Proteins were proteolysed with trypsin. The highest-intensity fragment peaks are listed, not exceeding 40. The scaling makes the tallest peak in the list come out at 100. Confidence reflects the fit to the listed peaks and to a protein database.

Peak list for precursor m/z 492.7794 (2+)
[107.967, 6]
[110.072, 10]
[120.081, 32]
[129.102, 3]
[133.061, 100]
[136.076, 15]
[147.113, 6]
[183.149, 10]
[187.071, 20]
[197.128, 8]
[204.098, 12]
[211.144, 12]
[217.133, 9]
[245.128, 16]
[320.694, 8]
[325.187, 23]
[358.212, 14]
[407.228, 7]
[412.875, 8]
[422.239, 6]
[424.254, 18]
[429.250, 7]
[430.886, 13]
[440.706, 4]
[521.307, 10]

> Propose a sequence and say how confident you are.
VPLNPFLAN (prob. 99%)

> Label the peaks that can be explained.
133.061 = y1+, 204.098 = y2+, 197.128 = b2+, 424.254 = b4+, 521.307 = b5+, 187.071 = y2-NH3+, 407.228 = b4-NH3+, 183.149 = int. PL-CO, 211.144 = int. PL, 217.133 = int. PF-CO, 245.128 = int. PF, 325.187 = int. PLN, 358.212 = int. PFL, 422.239 = int. PLNP, 429.250 = int. PFLA, 120.081 = F immonium

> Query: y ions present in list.
y1 and y2.

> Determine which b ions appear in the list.
b2, b4 and b5.